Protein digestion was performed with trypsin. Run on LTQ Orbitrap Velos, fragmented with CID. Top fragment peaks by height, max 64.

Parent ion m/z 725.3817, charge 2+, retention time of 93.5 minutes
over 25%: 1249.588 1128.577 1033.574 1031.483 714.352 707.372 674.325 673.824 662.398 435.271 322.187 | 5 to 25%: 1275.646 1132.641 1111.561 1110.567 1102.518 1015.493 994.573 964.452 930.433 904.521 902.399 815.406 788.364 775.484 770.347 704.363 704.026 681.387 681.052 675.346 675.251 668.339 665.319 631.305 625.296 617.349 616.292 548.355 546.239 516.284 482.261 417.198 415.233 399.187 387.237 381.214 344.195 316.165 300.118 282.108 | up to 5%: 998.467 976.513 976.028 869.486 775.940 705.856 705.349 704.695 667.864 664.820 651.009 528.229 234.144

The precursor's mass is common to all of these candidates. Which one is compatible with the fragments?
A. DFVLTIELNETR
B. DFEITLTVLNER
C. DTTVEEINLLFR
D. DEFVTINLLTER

The answer is C. Count the b and y ions that match: 2 for A, 2 for B, 17 for C and 3 for D.

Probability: 99%
Annotation: 300.118 b3-18; 322.187 y2; 399.187 b4-18; 417.198 b4; 435.271 y3; 528.229 b5-18; 546.239 b5; 548.355 y4; 617.349 y10^2; 662.398 y5; 667.864 y11^2; 770.347 b7-18; 775.484 y6; 788.364 b7; 902.399 b8; 904.521 y7; 998.467 b9-17; 1015.493 b9; 1033.574 y8; 1110.567 b10-18; 1111.561 b10-17; 1128.577 b10; 1132.641 y9; 1275.646 b11